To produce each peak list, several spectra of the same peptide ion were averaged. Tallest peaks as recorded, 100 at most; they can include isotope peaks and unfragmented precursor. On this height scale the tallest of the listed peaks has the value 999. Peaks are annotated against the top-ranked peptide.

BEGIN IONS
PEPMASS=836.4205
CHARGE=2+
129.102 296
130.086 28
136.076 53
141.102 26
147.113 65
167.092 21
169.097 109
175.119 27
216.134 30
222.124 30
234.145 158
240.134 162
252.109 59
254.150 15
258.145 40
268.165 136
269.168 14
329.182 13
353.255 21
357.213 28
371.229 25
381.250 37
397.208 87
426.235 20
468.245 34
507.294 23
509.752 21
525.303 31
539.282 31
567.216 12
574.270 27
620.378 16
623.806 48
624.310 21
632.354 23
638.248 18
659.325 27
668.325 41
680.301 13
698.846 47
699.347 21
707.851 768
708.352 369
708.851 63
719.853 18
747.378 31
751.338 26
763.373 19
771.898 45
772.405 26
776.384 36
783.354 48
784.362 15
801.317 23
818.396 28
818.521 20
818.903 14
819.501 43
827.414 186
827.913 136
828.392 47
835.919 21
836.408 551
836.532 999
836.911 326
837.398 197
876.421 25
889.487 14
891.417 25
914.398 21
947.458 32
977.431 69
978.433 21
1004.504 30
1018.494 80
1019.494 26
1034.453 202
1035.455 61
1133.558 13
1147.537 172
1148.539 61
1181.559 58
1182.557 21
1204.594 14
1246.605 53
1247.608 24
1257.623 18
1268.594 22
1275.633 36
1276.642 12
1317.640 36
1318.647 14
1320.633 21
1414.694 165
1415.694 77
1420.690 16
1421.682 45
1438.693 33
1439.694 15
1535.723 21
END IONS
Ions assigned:
147.113 y1
234.145 y2
397.208 y3
468.245 y4
539.282 y5
668.325 y6
783.354 y7
977.431 y8
1034.453 y9
1147.537 y10
574.270 y10 2+
1246.605 y11
623.806 y11 2+
1317.640 y12
659.325 y12 2+
1414.694 y13
707.851 y13 2+
771.898 y14 2+
258.145 b2
426.235 b4
525.303 b5
889.487 b8
1133.558 b10
1204.594 b11
1275.633 b12
1438.693 b13
719.853 b13 2+
763.373 b14 2+
129.102 y1-H2O
130.086 y1-NH3
216.134 y2-H2O
698.846 y13-H2O 2+
240.134 b2-H2O
507.294 b5-H2O
620.378 b6-H2O
1257.623 b12-H2O
1420.690 b13-H2O
827.414 p-H2O 2+
836.408 p 2+
141.102 int. PA-CO
169.097 int. PA
252.109 int. GH(cam)
268.165 int. PAV
381.250 int. PAVL
632.354 int. PAVLGH(cam)
136.076 Y immonium
269.168 int. PAV 13C
624.310 y11 2+ 13C
699.347 y13-H2O 2+ 13C
708.352 y13 2+ 13C
708.851 y13 2+ 13C2
772.405 y14 2+ 13C
784.362 y7 13C
827.913 p-H2O 2+ 13C
836.911 p 2+ 13C
978.433 y8 13C
1035.455 y9 13C
1148.539 y10 13C
1247.608 y11 13C
1276.642 b12 13C
1318.647 y12 13C
1415.694 y13 13C
1439.694 b13 13C
Match: EKPAVLGH(cam)DEAAYSK
Match probability: 99%
PTMs: carbamidomethylation on H8
Molecular formula: C73H114N20O25
Monoisotopic mass: 1670.8264 Da

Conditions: Sample organism: Escherichia coli. Fragmentation method: HCD.